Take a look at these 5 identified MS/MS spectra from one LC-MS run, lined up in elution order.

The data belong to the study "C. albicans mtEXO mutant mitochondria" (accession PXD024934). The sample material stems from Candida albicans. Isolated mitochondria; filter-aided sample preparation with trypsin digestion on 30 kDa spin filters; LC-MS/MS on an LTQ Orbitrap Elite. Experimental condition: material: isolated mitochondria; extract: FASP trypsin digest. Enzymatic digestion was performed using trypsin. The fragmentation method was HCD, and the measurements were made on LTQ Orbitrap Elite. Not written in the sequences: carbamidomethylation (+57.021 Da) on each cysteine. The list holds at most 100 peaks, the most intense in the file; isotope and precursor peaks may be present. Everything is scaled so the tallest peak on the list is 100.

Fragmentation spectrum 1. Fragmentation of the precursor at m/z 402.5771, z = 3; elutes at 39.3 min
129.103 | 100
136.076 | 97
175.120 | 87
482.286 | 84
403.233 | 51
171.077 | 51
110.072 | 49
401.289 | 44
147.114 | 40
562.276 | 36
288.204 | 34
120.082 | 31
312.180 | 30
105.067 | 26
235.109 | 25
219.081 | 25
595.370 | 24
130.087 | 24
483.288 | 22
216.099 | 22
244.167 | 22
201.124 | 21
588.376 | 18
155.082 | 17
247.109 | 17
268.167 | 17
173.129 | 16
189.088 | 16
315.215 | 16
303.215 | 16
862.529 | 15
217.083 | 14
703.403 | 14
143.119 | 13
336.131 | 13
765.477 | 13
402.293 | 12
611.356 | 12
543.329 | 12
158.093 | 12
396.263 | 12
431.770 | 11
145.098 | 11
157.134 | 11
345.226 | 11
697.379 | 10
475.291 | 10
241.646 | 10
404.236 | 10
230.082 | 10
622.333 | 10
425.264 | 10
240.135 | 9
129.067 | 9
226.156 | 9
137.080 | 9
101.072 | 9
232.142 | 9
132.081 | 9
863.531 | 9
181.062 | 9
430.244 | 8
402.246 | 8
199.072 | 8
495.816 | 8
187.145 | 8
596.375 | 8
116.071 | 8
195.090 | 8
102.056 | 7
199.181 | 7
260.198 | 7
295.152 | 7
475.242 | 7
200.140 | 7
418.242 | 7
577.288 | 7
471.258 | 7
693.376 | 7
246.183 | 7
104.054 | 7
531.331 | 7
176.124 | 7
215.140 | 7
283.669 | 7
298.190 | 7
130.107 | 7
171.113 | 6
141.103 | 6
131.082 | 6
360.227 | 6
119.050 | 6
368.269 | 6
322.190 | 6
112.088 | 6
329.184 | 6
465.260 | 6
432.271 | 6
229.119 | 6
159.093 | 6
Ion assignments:
- y1, 175.120
- y4, 482.286
- immonium H, 110.072
- y2, 312.180
- y5, 595.370
- y4 13C, 483.288
- b2, 216.099
- int PGL, 268.167
- y8, 862.529
- y7, 765.477
- b6, 611.356
- y1-NH3, 158.093
- int KPGL, 396.263
- y8(2+), 431.770
- y4(2+), 241.646
- y3, 425.264
- immonium Q, 101.072
- y8 13C, 863.531
- b2-NH3, 199.072
- y9(2+), 495.816
- y5 13C, 596.375
- y2-NH3, 295.152
- y1 13C, 176.124
- y5(2+), 298.190
- immonium R-NH3, 112.088
- y4-NH3, 465.260
- y8(2+) 13C, 432.271
Putative peptide: SQKPGLLGLHR
Reliability: 0.99
Theoretical neutral mass: 1204.7040 Da | Source protein: Glutathione peroxidase (GPX2, Q59WW8)

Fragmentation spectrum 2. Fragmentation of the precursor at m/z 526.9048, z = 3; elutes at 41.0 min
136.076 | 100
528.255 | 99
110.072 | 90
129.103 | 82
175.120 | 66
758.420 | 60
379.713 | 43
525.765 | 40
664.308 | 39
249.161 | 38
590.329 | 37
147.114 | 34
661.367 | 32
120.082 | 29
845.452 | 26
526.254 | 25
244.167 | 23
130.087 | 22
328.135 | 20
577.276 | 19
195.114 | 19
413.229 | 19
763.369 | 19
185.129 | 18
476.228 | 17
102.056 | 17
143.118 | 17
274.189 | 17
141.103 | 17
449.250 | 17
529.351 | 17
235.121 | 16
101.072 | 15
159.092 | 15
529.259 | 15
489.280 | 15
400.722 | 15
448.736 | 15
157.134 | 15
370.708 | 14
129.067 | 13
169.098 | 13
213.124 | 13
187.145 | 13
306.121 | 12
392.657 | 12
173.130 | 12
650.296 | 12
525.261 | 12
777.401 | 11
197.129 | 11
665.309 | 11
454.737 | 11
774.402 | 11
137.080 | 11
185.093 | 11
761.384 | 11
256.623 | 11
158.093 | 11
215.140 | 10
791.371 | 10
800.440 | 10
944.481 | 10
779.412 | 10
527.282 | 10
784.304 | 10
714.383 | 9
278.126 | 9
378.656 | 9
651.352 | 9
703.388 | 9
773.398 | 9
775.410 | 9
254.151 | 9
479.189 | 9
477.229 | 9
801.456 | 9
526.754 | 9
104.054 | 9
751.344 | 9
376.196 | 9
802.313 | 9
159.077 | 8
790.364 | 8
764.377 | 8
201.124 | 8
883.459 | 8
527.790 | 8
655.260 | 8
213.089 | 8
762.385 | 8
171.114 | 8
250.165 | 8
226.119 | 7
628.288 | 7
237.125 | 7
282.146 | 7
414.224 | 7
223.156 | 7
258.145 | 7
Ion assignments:
- immonium H, 110.072
- y1, 175.120
- y5, 664.308
- b6-H2O(2+), 328.135
- y4, 577.276
- y3, 476.228
- a1, 102.056
- immonium W, 159.092
- b3-H2O, 306.121
- b7-H2O(2+), 392.657
- y5 13C, 665.309
- y1-NH3, 158.093
- b7-H2O, 784.304
- int PHDE, 479.189
- y3 13C, 477.229
- b7, 802.313
- a2, 159.077
- b6-H2O, 655.260
- y10(2+), 628.288
Putative peptide: EGHPHDELSTWDR
Reliability: 0.99
Theoretical neutral mass: 1577.6859 Da | Source protein: Uncharacterized protein (CAALFM_C500090CA, A0A1D8PMU4)

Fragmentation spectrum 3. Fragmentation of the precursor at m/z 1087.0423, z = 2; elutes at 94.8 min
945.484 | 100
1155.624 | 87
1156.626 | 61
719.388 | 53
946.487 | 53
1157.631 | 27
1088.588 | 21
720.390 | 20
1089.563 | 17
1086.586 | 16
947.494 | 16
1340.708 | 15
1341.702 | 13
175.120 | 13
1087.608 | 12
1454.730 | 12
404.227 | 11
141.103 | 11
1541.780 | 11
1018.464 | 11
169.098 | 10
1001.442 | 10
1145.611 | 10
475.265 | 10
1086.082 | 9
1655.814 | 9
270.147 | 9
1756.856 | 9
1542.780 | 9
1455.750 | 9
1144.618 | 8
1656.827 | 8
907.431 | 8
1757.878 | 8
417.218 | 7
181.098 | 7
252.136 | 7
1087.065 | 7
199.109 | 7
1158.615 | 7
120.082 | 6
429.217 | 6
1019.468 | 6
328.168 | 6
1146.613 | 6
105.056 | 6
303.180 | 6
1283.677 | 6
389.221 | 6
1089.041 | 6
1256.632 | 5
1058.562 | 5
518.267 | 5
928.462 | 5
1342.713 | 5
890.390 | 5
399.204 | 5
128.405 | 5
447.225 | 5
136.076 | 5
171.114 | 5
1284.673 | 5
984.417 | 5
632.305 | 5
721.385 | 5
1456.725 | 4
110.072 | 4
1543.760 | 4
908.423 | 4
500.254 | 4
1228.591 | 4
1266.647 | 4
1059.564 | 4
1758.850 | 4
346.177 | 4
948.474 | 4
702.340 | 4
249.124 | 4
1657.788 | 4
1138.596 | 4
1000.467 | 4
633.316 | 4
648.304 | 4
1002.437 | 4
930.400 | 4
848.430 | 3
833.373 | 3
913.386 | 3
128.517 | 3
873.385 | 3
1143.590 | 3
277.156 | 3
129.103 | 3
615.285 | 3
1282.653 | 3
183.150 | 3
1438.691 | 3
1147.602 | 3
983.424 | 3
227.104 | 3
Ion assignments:
- y8, 945.484
- y10, 1155.624
- y10 13C, 1156.626
- y6, 719.388
- y8 13C, 946.487
- y10 13C2, 1157.631
- y6 13C, 720.390
- y8 13C2, 947.494
- y12, 1340.708
- y12 13C, 1341.702
- y1, 175.120
- y13, 1454.730
- y3, 404.227
- a2, 141.103
- y14, 1541.780
- b10, 1018.464
- b2, 169.098
- b10-NH3, 1001.442
- y4, 475.265
- y15, 1655.814
- b3, 270.147
- y16, 1756.856
- y14 13C, 1542.780
- y15 13C, 1656.827
- b4, 417.218
- int PT-H2O, 181.098
- b3-H2O, 252.136
- int PT, 199.109
- immonium F, 120.082
- b10 13C, 1019.468
- int PTF-H2O, 328.168
- y2, 303.180
- y11, 1283.677
- a4, 389.221
- y9, 1058.562
- b5, 518.267
- y8-NH3, 928.462
- y12 13C2, 1342.713
- b9, 890.390
- b4-H2O, 399.204
- int PTFT, 447.225
- int PT-CO, 171.114
- y11 13C, 1284.673
- b6, 632.305
- b5-H2O, 500.254
- b12, 1228.591
- y11-NH3, 1266.647
- y9 13C, 1059.564
- int PTF, 346.177
- int TF, 249.124
- y10-NH3, 1138.596
- b10-H2O, 1000.467
- int PTFTNS, 648.304
- b10-NH3 13C, 1002.437
- y7, 848.430
- b8, 833.373
- b9-NH3, 873.385
- b6-NH3, 615.285
- int PE, 227.104
Putative peptide: APTFTNSNGQPIPEPFATQR
Reliability: 0.99
Theoretical neutral mass: 2172.0600 Da | Source protein: Peroxisomal catalase (CAT1, O13289)

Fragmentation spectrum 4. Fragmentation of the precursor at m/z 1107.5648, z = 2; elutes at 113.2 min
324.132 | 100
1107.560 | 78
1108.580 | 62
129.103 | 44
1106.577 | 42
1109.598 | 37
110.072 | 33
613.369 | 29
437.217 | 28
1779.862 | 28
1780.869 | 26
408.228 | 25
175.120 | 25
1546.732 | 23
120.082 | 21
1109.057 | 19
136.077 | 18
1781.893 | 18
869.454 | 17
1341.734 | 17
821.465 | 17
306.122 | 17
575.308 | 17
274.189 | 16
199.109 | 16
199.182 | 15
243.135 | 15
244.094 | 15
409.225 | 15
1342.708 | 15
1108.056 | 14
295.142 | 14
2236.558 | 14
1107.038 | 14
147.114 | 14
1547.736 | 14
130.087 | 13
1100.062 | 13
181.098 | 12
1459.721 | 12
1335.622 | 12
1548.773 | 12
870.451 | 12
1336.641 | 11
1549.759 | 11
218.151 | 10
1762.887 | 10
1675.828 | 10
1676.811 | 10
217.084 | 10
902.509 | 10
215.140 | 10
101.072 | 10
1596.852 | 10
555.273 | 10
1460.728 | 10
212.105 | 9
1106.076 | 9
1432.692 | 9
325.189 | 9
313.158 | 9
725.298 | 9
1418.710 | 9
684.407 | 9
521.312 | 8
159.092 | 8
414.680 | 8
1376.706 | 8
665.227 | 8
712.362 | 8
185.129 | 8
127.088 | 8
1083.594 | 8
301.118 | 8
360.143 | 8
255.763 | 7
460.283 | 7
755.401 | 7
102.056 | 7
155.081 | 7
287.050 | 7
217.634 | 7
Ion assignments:
- y1-H2O, 129.103
- b5-H2O, 408.228
- y5, 575.308
- y1, 147.114
- y1-NH3, 130.087
- y13, 1459.721
- y2, 218.151
- y15, 1675.828
- immonium Q, 101.072
- y13 13C, 1460.728
- b4, 325.189
- b6-H2O, 521.312
- y10-NH3, 1083.594
- y4, 460.283
- b8, 755.401
- immonium E, 102.056
Putative peptide: LGGPTLESTEEQANLVDEIAK
Reliability: 0.90
Theoretical neutral mass: 2213.1063 Da | Source protein: D-lactate dehydrogenase (cytochrome) (DLD1, A0A1D8PGR9)

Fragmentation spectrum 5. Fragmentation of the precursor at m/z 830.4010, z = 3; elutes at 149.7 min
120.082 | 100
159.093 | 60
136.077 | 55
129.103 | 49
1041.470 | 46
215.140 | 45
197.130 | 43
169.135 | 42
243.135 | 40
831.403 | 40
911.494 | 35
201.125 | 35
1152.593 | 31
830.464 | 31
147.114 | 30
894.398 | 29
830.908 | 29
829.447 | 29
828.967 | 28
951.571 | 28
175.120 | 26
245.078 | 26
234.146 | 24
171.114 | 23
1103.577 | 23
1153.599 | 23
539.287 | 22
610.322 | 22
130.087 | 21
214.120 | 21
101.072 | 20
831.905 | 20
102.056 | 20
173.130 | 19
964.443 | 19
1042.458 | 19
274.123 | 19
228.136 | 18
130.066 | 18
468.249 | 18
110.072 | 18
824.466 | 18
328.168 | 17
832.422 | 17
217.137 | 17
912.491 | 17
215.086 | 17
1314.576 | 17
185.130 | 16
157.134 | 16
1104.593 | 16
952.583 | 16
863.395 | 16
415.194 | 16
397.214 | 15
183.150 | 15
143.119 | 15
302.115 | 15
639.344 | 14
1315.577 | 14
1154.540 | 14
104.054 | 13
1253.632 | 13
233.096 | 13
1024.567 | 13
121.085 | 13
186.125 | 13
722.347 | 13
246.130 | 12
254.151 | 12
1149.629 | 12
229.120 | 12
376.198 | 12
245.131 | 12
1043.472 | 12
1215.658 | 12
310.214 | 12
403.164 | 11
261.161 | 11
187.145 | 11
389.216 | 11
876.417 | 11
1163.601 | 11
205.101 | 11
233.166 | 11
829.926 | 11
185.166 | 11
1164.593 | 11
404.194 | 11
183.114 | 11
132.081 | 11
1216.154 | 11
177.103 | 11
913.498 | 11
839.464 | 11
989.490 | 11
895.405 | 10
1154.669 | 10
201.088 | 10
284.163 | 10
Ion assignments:
- immonium F, 120.082
- immonium W, 159.093
- immonium Y, 136.077
- y1-H2O, 129.103
- y9, 911.494
- y1, 147.114
- y2, 234.146
- y5, 539.287
- y6, 610.322
- y1-NH3, 130.087
- int AAA, 214.120
- immonium E, 102.056
- b9, 964.443
- y4, 468.249
- y8, 824.466
- y9 13C, 912.491
- b8, 863.395
- b4, 415.194
- y3, 397.214
- y10, 1024.567
- immonium F 13C, 121.085
- int TWD, 403.164
- y9 13C2, 913.498
Putative peptide: NGDKFETATWDEALSTIAAAYSK
Reliability: 0.99
Theoretical neutral mass: 2488.1758 Da | Source protein: NADH-ubiquinone oxidoreductase 78 kDa subunit, mitochondrial (CAALFM_CR10140WA, A0A1D8PU51)